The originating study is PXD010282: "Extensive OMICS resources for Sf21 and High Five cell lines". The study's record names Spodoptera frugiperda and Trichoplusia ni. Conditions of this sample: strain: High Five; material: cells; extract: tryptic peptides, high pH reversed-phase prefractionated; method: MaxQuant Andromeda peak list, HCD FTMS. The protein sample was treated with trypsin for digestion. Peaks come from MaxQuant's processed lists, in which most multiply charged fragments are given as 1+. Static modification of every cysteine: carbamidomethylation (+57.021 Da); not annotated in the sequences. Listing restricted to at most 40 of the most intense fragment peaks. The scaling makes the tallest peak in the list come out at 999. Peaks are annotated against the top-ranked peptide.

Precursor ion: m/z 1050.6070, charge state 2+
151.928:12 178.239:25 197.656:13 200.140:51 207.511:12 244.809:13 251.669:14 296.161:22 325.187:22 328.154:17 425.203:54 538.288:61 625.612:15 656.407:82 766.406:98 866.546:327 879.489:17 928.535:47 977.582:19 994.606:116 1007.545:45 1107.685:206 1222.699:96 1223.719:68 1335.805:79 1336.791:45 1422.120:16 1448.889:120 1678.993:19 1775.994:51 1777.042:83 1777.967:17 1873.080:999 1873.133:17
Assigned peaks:
656.407,y6
866.546,y8
994.606,y9
1107.685,y10
1222.699,y11
1335.805,y12
1448.889,y13
1678.993,y15
1775.994,y16
1873.080,y17
325.187,b3
977.582,y9-NH3
928.535,y17-NH3²⁺
200.140,a2
296.161,internal-PPT
425.203,internal-PPTE
538.288,internal-PPTEL
Plausible peptides:
  NLPPTELLDLQPLPISALR 99%
Theoretical neutral mass: 2099.1990 Da
Precursor mass error: +0.2 ppm
Bond coverage: 10 of 18
Neutral mass: 2099.199 Da